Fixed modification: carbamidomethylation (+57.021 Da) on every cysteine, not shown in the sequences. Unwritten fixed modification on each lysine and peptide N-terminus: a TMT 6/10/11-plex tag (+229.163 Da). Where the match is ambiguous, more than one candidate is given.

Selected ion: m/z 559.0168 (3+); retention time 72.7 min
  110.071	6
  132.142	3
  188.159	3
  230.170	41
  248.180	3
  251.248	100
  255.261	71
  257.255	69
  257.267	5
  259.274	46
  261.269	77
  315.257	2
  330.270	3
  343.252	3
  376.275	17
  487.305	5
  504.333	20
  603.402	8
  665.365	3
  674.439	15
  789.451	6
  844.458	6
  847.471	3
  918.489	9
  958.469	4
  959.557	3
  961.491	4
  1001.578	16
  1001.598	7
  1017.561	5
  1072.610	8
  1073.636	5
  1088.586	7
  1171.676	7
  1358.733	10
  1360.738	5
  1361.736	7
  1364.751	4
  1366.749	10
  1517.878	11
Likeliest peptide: KAVEDAVQK
Confidence: 90%
Could also be: none in contention
Protein match: Hydroxysteroid dehydrogenase-like protein 2 (MGAL_10B011465, A0A8B6BVE0)
Residues: 83-91
Protein's organism: Mytilus galloprovincialis
Order taken from the database: K1-D5
Fragment assignments: intact tag = 230.170 | y1 = 376.275 | y2-NH3 = 487.305 | y2 = 504.333 | y3 = 603.402 | y4 = 674.439 | b5 = 1001.598

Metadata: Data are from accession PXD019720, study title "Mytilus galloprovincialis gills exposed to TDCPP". Sample origin: Mytilus galloprovincialis. Recorded for this sample: run type: fraction series; material: gills; mixed conditions: control, solvent control (acetone) and TDCPP 10 µg/L at 7 and 28 days; extract: high pH reversed-phase peptide fraction; fraction: fraction 5. Enzyme: trypsin. Measurements were performed with LTQ Orbitrap Elite as the instrument.